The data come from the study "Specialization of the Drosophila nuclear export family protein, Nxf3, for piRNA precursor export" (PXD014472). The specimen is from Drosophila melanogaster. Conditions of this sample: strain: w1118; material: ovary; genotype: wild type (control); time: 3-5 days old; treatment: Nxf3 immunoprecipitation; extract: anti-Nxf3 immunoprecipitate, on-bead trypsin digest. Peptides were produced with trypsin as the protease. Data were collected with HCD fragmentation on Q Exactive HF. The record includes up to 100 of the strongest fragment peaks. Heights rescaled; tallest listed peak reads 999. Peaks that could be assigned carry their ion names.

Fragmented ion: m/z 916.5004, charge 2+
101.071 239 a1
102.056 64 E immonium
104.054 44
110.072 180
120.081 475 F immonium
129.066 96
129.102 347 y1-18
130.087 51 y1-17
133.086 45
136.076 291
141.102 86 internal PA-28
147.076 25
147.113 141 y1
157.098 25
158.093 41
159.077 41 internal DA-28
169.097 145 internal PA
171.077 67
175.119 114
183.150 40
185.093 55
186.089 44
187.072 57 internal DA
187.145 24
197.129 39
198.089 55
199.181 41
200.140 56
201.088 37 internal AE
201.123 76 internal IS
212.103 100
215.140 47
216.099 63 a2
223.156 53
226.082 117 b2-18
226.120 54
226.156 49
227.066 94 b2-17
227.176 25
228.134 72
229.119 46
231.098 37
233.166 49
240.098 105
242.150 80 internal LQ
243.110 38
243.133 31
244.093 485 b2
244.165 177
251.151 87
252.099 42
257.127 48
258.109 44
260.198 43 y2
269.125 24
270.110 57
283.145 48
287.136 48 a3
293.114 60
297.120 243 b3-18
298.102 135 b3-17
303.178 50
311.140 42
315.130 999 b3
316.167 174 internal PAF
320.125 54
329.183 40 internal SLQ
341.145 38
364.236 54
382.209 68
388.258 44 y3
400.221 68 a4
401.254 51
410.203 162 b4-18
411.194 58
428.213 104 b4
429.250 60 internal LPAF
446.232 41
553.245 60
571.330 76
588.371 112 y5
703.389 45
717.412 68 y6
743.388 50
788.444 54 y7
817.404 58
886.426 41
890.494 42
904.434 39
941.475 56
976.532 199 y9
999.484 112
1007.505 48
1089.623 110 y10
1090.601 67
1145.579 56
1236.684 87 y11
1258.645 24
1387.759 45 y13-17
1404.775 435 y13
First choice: QDALPAFISTAESLQIK (prob. 0.99)
Modifications: none
Intensity explained: 61%
Backbone bonds with an ion: 12 of 16
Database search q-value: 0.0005
Neutral mass: 1830.986 Da
Order not fixed by the main ion series: Q1-D2, P5-A6, S9-T10, S13-L14